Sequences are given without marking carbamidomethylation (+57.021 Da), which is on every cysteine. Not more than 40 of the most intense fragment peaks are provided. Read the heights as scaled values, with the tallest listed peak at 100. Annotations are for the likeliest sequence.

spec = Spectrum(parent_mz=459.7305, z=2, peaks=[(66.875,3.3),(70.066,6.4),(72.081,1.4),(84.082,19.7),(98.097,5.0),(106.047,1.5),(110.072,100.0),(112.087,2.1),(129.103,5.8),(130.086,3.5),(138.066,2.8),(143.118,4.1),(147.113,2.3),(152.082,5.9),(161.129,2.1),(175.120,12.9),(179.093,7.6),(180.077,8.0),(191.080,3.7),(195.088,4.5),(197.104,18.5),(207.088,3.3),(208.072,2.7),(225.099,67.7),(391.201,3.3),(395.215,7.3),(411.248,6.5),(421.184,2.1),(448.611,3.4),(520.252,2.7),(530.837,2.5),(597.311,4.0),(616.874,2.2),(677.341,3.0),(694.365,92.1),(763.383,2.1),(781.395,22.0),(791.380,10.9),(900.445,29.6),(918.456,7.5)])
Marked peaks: 175.120 = y1 | 411.248 = y3 | 597.311 = y5 | 694.365 = y6 | 781.395 = y7 | 391.201 = y7²⁺ | 225.099 = b2 | 677.341 = y6-NH3 | 763.383 = y7-H2O | 207.088 = b2-H2O | 197.104 = a2 | 918.456 = p | 421.184 = internal PGEH | 520.252 = internal PGEHV | 70.066 = imm P | 72.081 = imm V | 110.072 = imm H | 112.087 = imm R-NH3
Candidate: HSPGEHVR (secure)
Modifications: none | Calculated monoisotopic mass: 917.4468 Da | Precursor error: -0.3 ppm | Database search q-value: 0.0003 | Protein: Sulfate adenylyltransferase subunit 2 (cysD, A0ABY3YWZ3) | Protein's organism: Streptomyces rimosus | Observed mass: 917.446 Da | Order not fixed by the main ion series: G4-E5, H6-V7

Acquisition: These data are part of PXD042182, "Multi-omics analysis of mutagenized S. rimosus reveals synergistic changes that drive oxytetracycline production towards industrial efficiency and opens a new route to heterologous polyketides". The sample originates from Streptomyces rimosus subsp. rimosus. Experimental condition: material: cells. The proteins underwent trypsin digestion. The instrument in this experiment was Q Exactive HF. Charge deconvolution was applied to those fragments whose charge was readable.